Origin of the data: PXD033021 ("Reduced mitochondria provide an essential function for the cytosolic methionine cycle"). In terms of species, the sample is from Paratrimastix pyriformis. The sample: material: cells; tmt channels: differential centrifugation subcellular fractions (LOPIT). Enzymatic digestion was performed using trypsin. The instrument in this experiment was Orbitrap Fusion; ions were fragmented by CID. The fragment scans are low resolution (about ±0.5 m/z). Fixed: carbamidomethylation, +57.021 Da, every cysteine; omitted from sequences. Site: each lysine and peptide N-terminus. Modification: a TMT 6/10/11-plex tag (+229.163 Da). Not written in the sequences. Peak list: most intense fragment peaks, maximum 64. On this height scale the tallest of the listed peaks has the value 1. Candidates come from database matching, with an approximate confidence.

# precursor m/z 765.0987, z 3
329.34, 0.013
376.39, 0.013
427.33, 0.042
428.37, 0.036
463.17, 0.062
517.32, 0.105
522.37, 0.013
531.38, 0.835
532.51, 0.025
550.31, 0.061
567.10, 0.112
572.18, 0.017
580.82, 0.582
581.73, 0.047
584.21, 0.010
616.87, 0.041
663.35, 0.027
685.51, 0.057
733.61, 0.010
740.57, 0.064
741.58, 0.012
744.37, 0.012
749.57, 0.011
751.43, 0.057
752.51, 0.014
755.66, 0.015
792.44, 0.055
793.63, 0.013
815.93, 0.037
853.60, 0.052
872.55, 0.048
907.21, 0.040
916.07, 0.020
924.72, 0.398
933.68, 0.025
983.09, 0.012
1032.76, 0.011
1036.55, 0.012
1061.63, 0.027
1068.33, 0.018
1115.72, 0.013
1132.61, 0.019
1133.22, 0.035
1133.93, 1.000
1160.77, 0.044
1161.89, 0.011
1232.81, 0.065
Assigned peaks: y3 at 550.31; y4 at 663.35; y5 at 792.44; y8 at 1133.93; y8++ at 567.10; y9 at 1232.81; y15++ at 933.68; b5 at 740.57; b6 at 853.60; b7 at 924.72; b8 at 1061.63; b8++ at 531.38; b9 at 1160.77; b9++ at 580.82; b12++ at 751.43; b13++ at 815.93; b14++ at 872.55; b15++ at 916.07; b5 iso1 at 741.58; y5 iso1 at 793.63; b9 iso1 at 1161.89
Candidate: VVPTNLAHVPEDEISSK
Chance of being right: 0.99
Modifications: only the fixed ones; Formula: C96[13C]8H171N23[15N]2O32; Explained intensity: 83%; Cleavages seen: 10 of 16; Protein: Uncharacterized protein (PAPYR_7772, A0ABQ8UHE5); Organism: Paratrimastix pyriformis